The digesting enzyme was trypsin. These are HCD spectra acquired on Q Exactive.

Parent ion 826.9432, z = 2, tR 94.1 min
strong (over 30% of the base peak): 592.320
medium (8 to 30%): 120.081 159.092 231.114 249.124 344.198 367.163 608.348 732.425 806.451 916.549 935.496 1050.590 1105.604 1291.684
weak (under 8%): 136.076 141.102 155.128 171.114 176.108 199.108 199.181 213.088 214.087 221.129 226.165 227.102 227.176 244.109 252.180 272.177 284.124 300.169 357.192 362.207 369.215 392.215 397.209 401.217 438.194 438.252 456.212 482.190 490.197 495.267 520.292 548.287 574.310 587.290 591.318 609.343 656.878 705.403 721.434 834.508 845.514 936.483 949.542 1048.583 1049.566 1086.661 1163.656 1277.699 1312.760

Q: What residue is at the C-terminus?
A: Lysine, written K.

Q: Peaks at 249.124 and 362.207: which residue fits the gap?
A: With a residue mass of 113.084, leucine or isoleucine (L/I) matches the gap of 113.083.

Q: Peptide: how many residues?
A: A total of 15 residues.

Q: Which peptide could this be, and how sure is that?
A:
1. FTLWGLETIPGPDAK[Label:13C(6)15N(2)] (0.99)

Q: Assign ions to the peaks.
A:
y1: 155.13
y2: 226.17
y5: 495.27
y6: 592.32
y7: 705.40
y8: 806.45
y9: 935.50
y10: 1048.58
y11: 1105.60
y12: 1291.68
b2: 249.12
b3: 362.21
b4: 548.29
y6-H2O: 574.31
b2-H2O: 231.11
b3-H2O: 344.20
a2: 221.13
a4: 520.29
internal GL: 171.11
internal PD: 213.09
internal WG: 244.11
internal PDA: 284.12
internal LWG: 357.19
internal PGPD: 367.16
internal TIPG: 369.22
internal TLW: 401.22
immonium F: 120.08
immonium W: 159.09

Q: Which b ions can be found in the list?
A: b2, b3 and b4.

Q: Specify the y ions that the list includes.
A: y1, y2, y5, y6, y7, y8, y9, y10, y11 and y12.

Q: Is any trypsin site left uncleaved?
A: Zero.

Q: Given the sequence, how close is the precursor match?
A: Compared with the calculated m/z (826.9423), the error amounts to +1.1 ppm.